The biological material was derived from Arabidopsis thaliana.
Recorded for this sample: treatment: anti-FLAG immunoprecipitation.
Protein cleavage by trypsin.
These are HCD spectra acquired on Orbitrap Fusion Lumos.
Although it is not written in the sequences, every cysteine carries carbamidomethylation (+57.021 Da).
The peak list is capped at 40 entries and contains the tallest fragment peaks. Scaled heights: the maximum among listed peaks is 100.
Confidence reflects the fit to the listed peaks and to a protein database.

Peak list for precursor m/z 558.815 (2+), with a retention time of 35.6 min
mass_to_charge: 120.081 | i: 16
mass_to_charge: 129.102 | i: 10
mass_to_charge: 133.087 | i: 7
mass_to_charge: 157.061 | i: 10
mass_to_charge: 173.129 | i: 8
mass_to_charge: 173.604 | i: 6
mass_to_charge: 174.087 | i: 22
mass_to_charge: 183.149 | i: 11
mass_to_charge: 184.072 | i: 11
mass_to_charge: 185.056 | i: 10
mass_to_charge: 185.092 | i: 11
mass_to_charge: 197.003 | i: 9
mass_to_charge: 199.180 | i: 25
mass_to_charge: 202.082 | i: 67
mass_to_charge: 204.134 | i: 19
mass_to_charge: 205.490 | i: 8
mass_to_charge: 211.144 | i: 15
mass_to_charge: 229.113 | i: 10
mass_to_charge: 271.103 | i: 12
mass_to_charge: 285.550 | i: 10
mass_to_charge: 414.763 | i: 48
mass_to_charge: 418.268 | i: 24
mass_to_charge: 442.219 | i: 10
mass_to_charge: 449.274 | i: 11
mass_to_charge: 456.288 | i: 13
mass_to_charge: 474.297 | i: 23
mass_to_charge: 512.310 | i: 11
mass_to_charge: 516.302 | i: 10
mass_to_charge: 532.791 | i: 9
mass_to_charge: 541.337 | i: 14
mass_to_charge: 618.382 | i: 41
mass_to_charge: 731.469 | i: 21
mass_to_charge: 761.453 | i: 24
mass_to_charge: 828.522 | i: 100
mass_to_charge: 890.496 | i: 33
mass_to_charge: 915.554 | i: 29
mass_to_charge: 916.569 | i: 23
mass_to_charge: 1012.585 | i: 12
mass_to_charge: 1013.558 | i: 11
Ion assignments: y2 at 204.13, y4 at 418.27, y6 at 618.38, y7 at 731.47, y8 at 828.52, y8^2 at 414.76, y9 at 915.55, b2 at 202.08, y1-18 at 129.10, y9-18^2 at 449.27, b2-18 at 184.07, b2-17 at 185.06, b3-18 at 271.10, a2 at 174.09, PL-28 internal at 183.15, SP internal at 185.09, PL internal at 211.14, PLSLT internal at 512.31
Candidates:
#1 NSSPLSLTLGK [99%]
Formula: C48H85N13O17
Theoretical neutral mass: 1115.6186 Da
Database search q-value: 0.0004